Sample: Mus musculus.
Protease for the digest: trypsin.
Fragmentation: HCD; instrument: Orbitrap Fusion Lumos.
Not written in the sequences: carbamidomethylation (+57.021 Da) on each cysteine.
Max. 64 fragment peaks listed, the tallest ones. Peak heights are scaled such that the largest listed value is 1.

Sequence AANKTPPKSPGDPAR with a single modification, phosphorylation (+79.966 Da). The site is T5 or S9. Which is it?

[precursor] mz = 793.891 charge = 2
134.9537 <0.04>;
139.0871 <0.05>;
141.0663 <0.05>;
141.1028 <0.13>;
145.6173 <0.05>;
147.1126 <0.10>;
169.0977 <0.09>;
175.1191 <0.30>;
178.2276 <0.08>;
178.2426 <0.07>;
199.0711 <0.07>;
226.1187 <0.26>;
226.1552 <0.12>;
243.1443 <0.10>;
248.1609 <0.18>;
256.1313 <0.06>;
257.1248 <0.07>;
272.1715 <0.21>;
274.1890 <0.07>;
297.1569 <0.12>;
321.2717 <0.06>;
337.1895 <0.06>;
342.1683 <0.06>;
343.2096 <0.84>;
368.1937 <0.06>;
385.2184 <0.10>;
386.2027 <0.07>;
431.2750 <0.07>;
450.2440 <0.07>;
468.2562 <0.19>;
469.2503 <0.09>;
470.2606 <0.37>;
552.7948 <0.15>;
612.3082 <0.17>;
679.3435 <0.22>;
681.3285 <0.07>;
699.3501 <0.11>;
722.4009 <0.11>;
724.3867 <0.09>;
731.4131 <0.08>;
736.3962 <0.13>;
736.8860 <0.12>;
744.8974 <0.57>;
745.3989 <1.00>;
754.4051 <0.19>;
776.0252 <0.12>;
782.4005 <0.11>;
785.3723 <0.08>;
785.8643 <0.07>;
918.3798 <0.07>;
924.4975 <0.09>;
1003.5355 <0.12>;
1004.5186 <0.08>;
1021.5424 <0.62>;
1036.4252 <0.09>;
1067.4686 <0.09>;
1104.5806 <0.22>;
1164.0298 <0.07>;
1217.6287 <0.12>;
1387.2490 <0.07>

Localization to T5 is in line with y7 at 699.3501, y9 at 924.4975 and y10 at 1021.5424; localization to S9 is not. T5 is the modified position, so the peptide reads AANKT[Phospho]PPKSPGDPAR.

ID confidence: near certain, 98%
Annotation: int PA-CO at 141.1028, int PA at 169.0977, y1 at 175.1191, int PK at 226.1552, int NK at 243.1443, b3 at 257.1248, y3 at 343.2096, b4-NH3 at 368.1937, b4 at 385.2184, b5-H3PO4 at 468.2562, y11-H3PO4++ at 552.7948, y6 at 612.3082, y7-H2O at 681.3285, y7 at 699.3501, precursor-H3PO4++ at 744.8974, precursor-H3PO4++ iso1 at 745.3989, precursor-NH3++ at 785.3723, y9 at 924.4975, y10-H2O at 1003.5355, y10-NH3 at 1004.5186, y10 at 1021.5424, y11-H3PO4 at 1104.5806